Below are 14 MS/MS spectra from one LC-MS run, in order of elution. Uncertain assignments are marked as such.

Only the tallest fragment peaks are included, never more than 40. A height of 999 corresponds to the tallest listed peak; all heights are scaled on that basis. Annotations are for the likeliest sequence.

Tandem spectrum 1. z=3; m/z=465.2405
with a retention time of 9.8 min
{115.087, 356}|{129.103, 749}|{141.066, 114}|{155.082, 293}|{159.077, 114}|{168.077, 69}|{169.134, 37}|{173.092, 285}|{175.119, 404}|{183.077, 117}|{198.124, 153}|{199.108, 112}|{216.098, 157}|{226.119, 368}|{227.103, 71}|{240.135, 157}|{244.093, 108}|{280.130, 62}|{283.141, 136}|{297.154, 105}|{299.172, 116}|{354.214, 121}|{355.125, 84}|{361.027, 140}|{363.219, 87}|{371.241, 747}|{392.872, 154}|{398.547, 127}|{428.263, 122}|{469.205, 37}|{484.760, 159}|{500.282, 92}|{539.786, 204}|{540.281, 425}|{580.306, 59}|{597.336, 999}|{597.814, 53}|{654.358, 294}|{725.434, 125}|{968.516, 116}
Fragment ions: 175.119 (y1), 371.241 (y3), 500.282 (y4), 597.336 (y5), 299.172 (y5 2+), 725.434 (y6), 363.219 (y6 2+), 968.516 (y8), 484.760 (y8 2+), 398.547 (y10 3+), 354.214 (y3-NH3), 580.306 (y5-NH3), 539.786 (y9-H2O 2+), 540.281 (y9-NH3 2+), 183.077 (b2-H2O), 280.130 (b3-H2O), 173.092 (a2), 198.124 (PQ-CO internal), 199.108 (PE-CO internal), 216.098 (GE[Carbamidomethyl]-CO internal), 226.119 (PQ internal), 227.103 (PE internal), 244.093 (GE[Carbamidomethyl] internal), 283.141 (PQG internal), 297.154 (APQ internal), 469.205 (PQGE[Carbamidomethyl] internal)
Plausible peptides:
* EAPQGE[Carbamidomethyl]KPEPVR - favoured

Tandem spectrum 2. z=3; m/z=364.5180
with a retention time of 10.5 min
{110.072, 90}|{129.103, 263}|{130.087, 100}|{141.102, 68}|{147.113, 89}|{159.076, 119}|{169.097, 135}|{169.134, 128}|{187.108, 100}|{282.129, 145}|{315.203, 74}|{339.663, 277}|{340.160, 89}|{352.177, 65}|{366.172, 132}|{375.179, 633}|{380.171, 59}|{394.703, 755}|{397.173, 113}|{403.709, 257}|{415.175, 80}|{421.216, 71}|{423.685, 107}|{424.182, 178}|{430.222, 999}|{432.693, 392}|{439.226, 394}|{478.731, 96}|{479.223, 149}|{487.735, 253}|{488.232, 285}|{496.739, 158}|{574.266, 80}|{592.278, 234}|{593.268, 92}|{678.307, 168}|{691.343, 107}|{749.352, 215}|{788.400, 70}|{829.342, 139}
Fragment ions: 147.113 (y1), 315.203 (y3), 403.709 (y7 2+), 439.226 (y8 2+), 496.739 (y9 2+), 129.103 (y1-H2O), 130.087 (y1-NH3), 592.278 (y5-H2O), 593.268 (y5-NH3), 691.343 (y6-H2O), 788.400 (y7-H2O), 394.703 (y7-H2O 2+), 430.222 (y8-H2O 2+), 487.735 (y9-H2O 2+), 488.232 (y9-NH3 2+), 380.171 (b7-H2O 2+), 187.108 (a2), 141.102 (AP-CO internal), 169.097 (AP internal)
Plausible peptides:
* VDAPVEKPAK with a calcium ion in place of two protons (+37.947 Da); the site is not settled - probable

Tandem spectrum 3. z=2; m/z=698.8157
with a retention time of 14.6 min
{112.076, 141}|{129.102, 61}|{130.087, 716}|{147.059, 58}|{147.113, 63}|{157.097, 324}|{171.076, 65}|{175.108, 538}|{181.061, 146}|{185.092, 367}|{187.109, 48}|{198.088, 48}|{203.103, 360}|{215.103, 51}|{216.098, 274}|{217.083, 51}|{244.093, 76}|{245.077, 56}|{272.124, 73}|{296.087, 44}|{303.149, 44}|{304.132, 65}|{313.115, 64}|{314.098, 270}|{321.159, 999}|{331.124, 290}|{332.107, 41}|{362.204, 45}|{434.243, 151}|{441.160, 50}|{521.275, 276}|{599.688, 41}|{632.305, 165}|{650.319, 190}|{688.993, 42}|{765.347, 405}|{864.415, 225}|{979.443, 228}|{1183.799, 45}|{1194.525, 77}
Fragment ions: 147.113 (y1), 321.159 (y2), 434.243 (y3), 521.275 (y4), 650.319 (y5), 765.347 (y6), 864.415 (y7), 979.443 (y8), 1194.525 (y10), 203.103 (b2), 129.102 (y1-H2O), 130.087 (y1-NH3), 303.149 (y2-H2O), 304.132 (y2-NH3), 632.305 (y5-H2O), 185.092 (b2-H2O), 272.124 (b3-H2O), 175.108 (a2), 187.109 (DV-CO internal), 198.088 (SQ-H2O internal), 215.103 (DV internal), 216.098 (SQ internal), 217.083 (ES internal), 244.093 (QD internal), 245.077 (DE internal), 313.115 (SQD-H2O internal), 314.098 (DES-H2O internal), 331.124 (SQD internal), 332.107 (DES internal)
Plausible peptides:
* TTSQDVDESIC[Propionamide]K - probable
Molecular formula: C55H93N15O25S | Theoretical neutral mass: 1395.6188 Da | Stretches of unproven order: S3-Q4

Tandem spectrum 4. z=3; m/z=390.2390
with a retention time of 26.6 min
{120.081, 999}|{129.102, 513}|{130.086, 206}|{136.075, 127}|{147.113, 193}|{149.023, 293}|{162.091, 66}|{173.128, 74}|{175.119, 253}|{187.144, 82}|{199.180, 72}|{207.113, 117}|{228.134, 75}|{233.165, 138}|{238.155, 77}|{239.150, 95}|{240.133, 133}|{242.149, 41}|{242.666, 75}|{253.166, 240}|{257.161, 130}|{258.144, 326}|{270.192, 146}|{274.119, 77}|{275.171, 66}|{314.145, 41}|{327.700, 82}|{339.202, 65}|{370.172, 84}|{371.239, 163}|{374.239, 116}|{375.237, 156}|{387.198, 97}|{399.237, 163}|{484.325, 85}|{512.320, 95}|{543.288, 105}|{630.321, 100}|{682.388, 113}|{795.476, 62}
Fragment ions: 147.113 (y1), 275.171 (y2), 374.239 (y3), 270.192 (b2), 399.237 (b3), 512.320 (b4), 682.388 (b6), 795.476 (b7), 129.102 (y1-H2O), 130.086 (y1-NH3), 257.161 (y2-H2O), 258.144 (y2-NH3), 253.166 (b2-NH3), 371.239 (a3), 484.325 (a4)
Plausible peptides:
* IRELT[Dehydrated]SLVQK - uncertain
* IRELTS[Dehydrated]LVQK - outside chance
Positional isomers that this scan does not fully resolve.

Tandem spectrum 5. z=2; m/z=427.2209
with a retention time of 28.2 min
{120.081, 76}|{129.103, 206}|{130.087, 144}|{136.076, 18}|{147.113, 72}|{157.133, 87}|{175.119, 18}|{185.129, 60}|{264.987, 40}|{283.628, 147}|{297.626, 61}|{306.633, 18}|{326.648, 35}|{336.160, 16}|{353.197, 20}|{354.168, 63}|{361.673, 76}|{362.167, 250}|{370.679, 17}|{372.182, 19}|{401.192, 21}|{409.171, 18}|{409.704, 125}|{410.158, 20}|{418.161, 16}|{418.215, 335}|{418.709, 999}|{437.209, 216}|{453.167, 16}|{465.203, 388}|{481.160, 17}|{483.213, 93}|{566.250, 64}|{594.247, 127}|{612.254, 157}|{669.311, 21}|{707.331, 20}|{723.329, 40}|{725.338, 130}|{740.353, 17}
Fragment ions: 147.113 (y1), 669.311 (y5), 740.353 (y6), 370.679 (y6 2+), 185.129 (b2), 465.203 (b4), 594.247 (b5), 707.331 (b6), 129.103 (y1-H2O), 130.087 (y1-NH3), 326.648 (y5-NH3 2+), 723.329 (y6-NH3), 361.673 (y6-H2O 2+), 362.167 (y6-NH3 2+), 157.133 (a2), 437.209 (a4), 566.250 (a5), 418.215 (parent-H2O 2+), 418.709 (parent-NH3 2+), 481.160 (ALE[Cation:Ca]E internal)
Plausible peptides:
* LALEEIK plus a calcium ion in place of two protons (+37.947 Da), site not determined - probable

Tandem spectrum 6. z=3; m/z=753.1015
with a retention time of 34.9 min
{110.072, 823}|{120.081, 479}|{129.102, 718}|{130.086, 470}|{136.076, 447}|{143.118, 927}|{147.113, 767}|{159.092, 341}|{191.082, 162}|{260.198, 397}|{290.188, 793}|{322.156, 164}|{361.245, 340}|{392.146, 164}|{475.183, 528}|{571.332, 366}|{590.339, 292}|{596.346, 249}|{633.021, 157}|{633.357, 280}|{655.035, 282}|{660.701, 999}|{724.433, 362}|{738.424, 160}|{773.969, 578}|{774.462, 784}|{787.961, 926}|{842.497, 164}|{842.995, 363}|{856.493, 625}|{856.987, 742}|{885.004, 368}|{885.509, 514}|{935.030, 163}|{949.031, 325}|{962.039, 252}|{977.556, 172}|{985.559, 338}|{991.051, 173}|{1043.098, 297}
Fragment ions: 147.113 (y1), 260.198 (y2), 361.245 (y3), 571.332 (b4), 738.424 (b13 2+), 787.961 (b14 2+), 856.493 (b15 2+), 885.004 (b16 2+), 949.031 (b17 2+), 129.102 (y1-H2O), 130.086 (y1-NH3), 991.051 (b18-NH3 2+), 143.118 (a1), 290.188 (a2), 110.072 (imm. H), 120.081 (imm. F), 856.987 (b15 2+ isotope), 885.509 (b16 2+ isotope)
Plausible peptides:
* [Carbamidomethyl]-IFPRPTSGPLRPVVHGQTLK - outside chance

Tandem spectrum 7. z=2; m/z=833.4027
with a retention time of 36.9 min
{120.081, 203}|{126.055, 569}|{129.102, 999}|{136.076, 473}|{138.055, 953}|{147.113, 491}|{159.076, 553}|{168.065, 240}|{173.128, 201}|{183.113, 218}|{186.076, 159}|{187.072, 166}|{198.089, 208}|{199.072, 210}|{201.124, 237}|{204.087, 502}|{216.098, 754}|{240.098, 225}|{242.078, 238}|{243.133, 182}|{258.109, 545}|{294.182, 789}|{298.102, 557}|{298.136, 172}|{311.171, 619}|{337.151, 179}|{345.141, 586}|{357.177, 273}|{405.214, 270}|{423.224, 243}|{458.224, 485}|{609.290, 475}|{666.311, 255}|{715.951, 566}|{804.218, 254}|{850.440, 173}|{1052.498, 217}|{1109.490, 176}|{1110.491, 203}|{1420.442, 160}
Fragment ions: 147.113 (y1), 294.182 (y2), 423.224 (y3), 609.290 (y4), 666.311 (y5), 850.440 (y7), 201.124 (b2), 458.224 (b4), 129.102 (y1-H2O), 405.214 (y3-H2O), 183.113 (b2-H2O), 311.171 (b3-H2O), 173.128 (a2), 345.141 (SQE internal), 357.177 (QEV internal), 120.081 (imm. F)
Plausible peptides:
* ISQEVSGDALGE[Carbamidomethyl]EFK - outside chance
* LSQEVSGDALGE[Carbamidomethyl]EFK - outside chance
These differ only by I and L, which have the same mass.

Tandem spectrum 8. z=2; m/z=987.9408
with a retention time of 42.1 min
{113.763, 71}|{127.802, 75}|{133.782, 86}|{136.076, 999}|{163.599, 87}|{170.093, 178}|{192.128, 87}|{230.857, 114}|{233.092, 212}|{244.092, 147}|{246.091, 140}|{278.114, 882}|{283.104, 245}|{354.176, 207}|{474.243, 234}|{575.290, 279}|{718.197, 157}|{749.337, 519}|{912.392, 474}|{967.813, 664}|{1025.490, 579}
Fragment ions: 474.243 (y5), 575.290 (y6), 749.337 (y7), 912.392 (y8), 1025.490 (y9), 278.114 (b2), 244.092 (NE internal), 246.091 (NM internal), 136.076 (imm. Y)
Plausible peptides:
* YNMNANEILYC[Propionamide]TGGQGR - uncertain

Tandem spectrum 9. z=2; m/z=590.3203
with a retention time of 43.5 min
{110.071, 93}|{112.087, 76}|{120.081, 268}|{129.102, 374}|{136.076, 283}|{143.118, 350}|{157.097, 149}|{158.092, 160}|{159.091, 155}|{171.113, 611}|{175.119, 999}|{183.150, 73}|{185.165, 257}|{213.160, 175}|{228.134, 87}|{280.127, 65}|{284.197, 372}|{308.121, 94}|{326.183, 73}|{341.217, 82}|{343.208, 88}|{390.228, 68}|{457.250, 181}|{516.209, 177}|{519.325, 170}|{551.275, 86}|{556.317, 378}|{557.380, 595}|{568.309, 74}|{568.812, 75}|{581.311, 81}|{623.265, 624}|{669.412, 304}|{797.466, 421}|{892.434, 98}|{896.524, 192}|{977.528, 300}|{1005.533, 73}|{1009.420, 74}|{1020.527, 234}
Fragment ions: 175.119 (y1), 557.380 (y5), 157.097 (b2), 308.121 (b3), 623.265 (b6), 892.434 (b9), 1005.533 (b10), 158.092 (y1-NH3), 129.102 (a2), 280.127 (a3), 977.528 (a10), 581.311 (parent-H2O 2+), 112.087 (imm. R-NH3)
Plausible peptides:
* VGETVDLVGLR plus a sodium ion in place of a proton (+21.982 Da), site not determined - probable

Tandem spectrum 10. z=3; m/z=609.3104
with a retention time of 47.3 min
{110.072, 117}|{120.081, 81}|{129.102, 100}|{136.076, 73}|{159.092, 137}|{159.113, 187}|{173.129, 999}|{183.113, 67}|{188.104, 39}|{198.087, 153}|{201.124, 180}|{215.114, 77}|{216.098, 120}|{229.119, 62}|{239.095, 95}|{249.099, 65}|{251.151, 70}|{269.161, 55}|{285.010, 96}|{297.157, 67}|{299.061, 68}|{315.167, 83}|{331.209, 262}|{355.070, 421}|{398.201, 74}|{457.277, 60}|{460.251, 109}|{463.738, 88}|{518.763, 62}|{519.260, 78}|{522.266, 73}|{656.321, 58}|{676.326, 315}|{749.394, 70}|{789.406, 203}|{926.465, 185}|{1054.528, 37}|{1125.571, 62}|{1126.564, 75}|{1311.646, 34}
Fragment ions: no ion series assigned
Plausible peptides: unknown

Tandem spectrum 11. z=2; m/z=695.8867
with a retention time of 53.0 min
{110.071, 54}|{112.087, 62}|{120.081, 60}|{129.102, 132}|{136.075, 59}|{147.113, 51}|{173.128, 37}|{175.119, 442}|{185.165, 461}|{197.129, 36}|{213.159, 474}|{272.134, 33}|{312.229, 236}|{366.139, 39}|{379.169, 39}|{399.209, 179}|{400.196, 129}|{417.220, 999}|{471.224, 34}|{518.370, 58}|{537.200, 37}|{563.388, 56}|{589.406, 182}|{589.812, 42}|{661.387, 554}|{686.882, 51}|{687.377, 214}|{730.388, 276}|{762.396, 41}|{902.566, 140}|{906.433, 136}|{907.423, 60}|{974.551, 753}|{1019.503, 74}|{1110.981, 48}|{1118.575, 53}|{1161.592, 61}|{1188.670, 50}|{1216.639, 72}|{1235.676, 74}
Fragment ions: no ion series assigned
Plausible peptides: no confident match

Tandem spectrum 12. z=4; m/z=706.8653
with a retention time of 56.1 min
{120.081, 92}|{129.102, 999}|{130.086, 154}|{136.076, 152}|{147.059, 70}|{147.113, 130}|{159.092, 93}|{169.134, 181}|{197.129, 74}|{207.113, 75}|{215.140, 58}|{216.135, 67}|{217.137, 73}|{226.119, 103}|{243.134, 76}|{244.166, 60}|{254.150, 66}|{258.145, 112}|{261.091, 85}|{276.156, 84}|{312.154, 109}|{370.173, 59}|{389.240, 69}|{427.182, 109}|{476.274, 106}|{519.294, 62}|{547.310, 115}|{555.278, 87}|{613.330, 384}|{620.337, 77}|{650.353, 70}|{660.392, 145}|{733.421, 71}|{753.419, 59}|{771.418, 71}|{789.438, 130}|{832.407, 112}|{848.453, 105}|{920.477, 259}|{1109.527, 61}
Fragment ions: 147.113 (y1), 276.156 (y2), 389.240 (y3), 476.274 (y4), 547.310 (y5), 660.392 (y6), 789.438 (y7), 920.477 (y8), 519.294 (b5), 620.337 (b6), 733.421 (b7), 848.453 (b8), 1109.527 (b10), 555.278 (b10 2+), 832.407 (b15 2+), 129.102 (y1-H2O), 130.086 (y1-NH3), 258.145 (y2-H2O), 771.418 (y7-H2O), 169.134 (PV-CO internal), 197.129 (PV internal), 215.140 (TI internal), 216.135 (SK internal), 243.134 (EI internal), 261.091 (ME internal), 312.154 (PVD internal), 427.182 (PVDD internal), 120.081 (imm. F)
Plausible peptides:
* KGVSFTIDC[Propionamide]SKPVDDKIMEIASLEK - favoured

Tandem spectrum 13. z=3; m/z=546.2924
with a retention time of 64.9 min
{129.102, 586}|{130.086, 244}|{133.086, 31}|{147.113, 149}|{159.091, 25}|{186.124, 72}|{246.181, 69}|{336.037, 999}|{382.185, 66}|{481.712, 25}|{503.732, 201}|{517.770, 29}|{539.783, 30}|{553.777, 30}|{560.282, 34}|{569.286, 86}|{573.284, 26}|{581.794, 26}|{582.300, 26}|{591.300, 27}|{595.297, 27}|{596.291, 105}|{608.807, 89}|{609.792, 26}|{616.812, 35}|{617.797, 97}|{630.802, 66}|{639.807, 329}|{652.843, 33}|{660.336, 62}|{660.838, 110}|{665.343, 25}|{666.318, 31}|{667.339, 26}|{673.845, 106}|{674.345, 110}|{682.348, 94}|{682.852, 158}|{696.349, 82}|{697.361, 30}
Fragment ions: 147.113 (y1), 246.181 (y2), 682.852 (y11 2+), 666.318 (b6), 382.185 (b7 2+), 582.300 (b10 2+), 639.807 (b11 2+), 696.349 (b12 2+), 129.102 (y1-H2O), 130.086 (y1-NH3), 617.797 (y10-NH3 2+), 673.845 (y11-H2O 2+), 674.345 (y11-NH3 2+), 573.284 (b10-H2O 2+), 630.802 (b11-H2O 2+), 159.091 (imm. W)
Plausible peptides:
* SGKIELPLWTDIVK plus a calcium ion in place of two protons (+37.947 Da), site not determined - probable

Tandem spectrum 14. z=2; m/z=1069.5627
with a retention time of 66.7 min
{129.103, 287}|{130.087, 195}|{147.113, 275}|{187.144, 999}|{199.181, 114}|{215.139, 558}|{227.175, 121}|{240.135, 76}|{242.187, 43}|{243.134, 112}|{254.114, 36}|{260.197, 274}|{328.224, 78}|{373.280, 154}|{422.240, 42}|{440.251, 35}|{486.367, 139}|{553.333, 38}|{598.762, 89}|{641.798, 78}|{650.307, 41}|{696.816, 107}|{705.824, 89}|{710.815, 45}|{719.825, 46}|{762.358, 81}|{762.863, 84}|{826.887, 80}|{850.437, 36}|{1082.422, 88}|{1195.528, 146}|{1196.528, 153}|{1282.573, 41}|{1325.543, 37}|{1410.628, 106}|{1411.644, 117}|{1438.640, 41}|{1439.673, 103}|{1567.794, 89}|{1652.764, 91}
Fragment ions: 147.113 (y1), 260.197 (y2), 373.280 (y3), 486.367 (y4), 1567.794 (y14), 215.139 (b2), 328.224 (b3), 850.437 (b9), 1195.528 (b12), 1282.573 (b13), 1410.628 (b14), 1652.764 (b16), 129.103 (y1-H2O), 130.087 (y1-NH3), 242.187 (y2-H2O), 553.333 (b6-H2O), 187.144 (a2), 199.181 (IL-CO internal), 227.175 (IL internal), 243.134 (IE internal), 1196.528 (b12 isotope)
Plausible peptides:
* TILGSVGAETEDSQIELLLK with a sodium ion in place of a proton (+21.982 Da) (unlocalised) - probable

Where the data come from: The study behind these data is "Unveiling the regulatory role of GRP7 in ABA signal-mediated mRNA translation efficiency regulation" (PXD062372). Organism: Arabidopsis thaliana. Conditions of this sample: material: seedlings, 3 days old; strain: Col-0; genotype: pACTIN2::FLAG-eL18y transgenic; extract: anti-FLAG immunoprecipitate; method: in-gel digest, nanoLC-MS/MS Q Exactive. The digesting enzyme was trypsin. Precursor fragmentation: HCD.